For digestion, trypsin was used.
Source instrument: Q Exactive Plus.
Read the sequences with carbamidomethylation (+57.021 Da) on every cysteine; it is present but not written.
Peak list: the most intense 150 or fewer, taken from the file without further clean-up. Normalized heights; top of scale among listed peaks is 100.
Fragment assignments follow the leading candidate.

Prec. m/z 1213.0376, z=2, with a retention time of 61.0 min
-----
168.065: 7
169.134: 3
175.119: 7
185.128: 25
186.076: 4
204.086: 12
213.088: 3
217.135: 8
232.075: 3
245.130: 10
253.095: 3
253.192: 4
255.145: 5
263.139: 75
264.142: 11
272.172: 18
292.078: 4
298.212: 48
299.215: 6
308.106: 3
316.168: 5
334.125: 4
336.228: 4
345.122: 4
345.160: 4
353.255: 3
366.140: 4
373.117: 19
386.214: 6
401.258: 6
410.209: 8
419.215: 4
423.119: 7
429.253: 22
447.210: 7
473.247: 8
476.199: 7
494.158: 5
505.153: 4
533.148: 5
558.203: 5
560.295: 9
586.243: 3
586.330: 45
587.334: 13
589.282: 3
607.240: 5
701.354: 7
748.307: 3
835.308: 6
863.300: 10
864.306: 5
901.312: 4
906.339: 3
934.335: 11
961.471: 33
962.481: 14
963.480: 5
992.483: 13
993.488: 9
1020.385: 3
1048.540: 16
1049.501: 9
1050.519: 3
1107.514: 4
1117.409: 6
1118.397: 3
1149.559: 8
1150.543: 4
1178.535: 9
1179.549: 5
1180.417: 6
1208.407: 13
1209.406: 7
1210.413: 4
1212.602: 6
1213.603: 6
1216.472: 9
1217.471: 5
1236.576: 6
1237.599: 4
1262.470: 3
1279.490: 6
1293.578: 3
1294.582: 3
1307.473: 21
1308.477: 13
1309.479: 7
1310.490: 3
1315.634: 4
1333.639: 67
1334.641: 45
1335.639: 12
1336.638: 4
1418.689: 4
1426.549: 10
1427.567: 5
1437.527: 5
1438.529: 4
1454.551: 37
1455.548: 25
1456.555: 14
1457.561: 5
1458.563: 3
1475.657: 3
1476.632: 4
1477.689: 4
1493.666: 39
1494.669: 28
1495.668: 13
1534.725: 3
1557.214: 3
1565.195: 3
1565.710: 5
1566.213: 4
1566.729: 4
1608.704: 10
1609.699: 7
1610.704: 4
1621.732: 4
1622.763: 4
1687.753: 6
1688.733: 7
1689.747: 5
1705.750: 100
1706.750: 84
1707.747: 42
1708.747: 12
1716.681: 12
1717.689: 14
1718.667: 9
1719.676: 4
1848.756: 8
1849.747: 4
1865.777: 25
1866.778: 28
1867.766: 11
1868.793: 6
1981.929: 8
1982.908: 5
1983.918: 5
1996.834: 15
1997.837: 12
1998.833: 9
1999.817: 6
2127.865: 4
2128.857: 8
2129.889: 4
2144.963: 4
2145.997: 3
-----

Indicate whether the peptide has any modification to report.
No modification to report.

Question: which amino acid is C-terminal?
Arginine (R)

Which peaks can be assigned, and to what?
175.12: y1 | 185.13: b2 | 213.09: internal-PD | 217.14: internal-IM-CO | 245.13: internal-IM | 255.15: y2-NH3 | 272.17: y2 | 292.08: internal-MC | 298.21: b3 | 299.22: b3 iso1 | 345.12: internal-CPS | 373.12: internal-CPD | 386.21: y3 | 401.26: a4 | 423.12: internal-MMC | 429.25: b4 | 473.25: y4 | 533.15: internal-CPDC | 560.30: b5 | 586.33: y5 | 587.33: y5 iso1 | 701.35: y6 | 961.47: y8 | 962.48: y8 iso1 | 963.48: y8 iso2 | 1149.56: y10 | 1236.58: y11 | 1315.63: y12-H2O | 1333.64: y12 | 1334.64: y12 iso1 | 1335.64: y12 iso2 | 1336.64: y12 iso3 | 1475.66: y13-H2O | 1476.63: y13-NH3 | 1493.67: y13 | 1494.67: y13 iso1 | 1495.67: y13 iso2 | 1608.70: y14 | 1609.70: y14 iso1 | 1610.70: y14 iso2 | 1687.75: y15-H2O | 1688.73: y15-NH3 | 1689.75: y15-NH3 iso1 | 1705.75: y15 | 1706.75: y15 iso1 | 1707.75: y15 iso2 | 1708.75: y15 iso3 | 1848.76: y16-NH3 | 1849.75: y16-NH3 iso1 | 1865.78: y16 | 1866.78: y16 iso1 | 1867.77: y16 iso2 | 1996.83: y17 | 1997.84: y17 iso1 | 1998.83: y17 iso2 | 2127.87: y18 | 2128.86: y18 iso1

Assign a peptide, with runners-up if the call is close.
AIIMMCPDCPSTSPYDLSNPR (confidence 0.99)